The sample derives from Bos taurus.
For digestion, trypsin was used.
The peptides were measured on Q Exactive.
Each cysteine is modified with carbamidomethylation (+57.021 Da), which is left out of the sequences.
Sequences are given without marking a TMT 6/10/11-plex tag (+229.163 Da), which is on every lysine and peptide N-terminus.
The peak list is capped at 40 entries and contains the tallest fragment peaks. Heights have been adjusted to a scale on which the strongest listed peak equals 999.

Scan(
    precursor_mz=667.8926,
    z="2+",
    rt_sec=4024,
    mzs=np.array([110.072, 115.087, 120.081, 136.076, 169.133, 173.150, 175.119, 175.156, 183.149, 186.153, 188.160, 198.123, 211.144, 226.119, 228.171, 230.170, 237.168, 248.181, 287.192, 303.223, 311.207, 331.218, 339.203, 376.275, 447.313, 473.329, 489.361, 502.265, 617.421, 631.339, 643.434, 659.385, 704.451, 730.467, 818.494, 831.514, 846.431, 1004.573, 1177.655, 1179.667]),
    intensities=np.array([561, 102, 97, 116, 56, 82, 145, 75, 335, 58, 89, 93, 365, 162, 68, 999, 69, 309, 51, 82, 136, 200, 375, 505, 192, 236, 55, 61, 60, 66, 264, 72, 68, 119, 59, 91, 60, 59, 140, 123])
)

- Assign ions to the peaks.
  y1 (376.275); y2 (489.361); y4 (617.421); y5 (704.451); y6 (818.494); y7 (1004.573); b1 (331.218); b3 (631.339); b6 (846.431); a1 (303.223); p-NH3^2 (659.385); intact tag (230.170)

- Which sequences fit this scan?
  TWNSGALK
How sure: 99%
Other candidates: none close

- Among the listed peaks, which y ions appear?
  y1, y2, y4, y5, y6 and y7.